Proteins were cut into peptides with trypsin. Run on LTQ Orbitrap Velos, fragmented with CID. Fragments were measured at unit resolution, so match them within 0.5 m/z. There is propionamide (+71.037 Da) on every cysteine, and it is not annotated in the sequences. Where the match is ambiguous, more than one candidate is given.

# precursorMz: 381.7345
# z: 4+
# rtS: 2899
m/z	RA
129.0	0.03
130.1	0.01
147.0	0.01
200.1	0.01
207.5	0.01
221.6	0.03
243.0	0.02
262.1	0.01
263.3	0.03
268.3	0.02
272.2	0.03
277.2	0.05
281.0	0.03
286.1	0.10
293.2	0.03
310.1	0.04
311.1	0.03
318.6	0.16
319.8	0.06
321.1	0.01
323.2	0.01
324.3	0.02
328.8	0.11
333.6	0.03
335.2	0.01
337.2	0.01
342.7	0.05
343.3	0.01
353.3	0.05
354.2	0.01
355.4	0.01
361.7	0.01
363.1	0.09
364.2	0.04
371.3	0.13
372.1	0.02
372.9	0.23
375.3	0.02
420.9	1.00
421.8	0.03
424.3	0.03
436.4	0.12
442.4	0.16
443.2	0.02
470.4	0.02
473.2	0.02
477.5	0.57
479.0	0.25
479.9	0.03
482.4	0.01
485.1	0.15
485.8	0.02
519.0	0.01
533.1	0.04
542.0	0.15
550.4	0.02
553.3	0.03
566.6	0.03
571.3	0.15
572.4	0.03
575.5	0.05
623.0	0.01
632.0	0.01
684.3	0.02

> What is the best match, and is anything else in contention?
- AKLEELVRPIIDK	secure, 99%

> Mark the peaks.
[(286.1, "b5++"), (318.6, "y8+++"), (342.7, "b6++"), (371.3, "y6++"), (375.3, "y3+"), (420.9, "y7++"), (424.3, "b4-H2O+"), (442.4, "b4+ or y11+++"), (477.5, "y8++"), (485.1, "y12+++"), (542.0, "y9++"), (553.3, "b5-H2O+"), (571.3, "b5+"), (572.4, "b5+ iso1"), (575.5, "b10++")]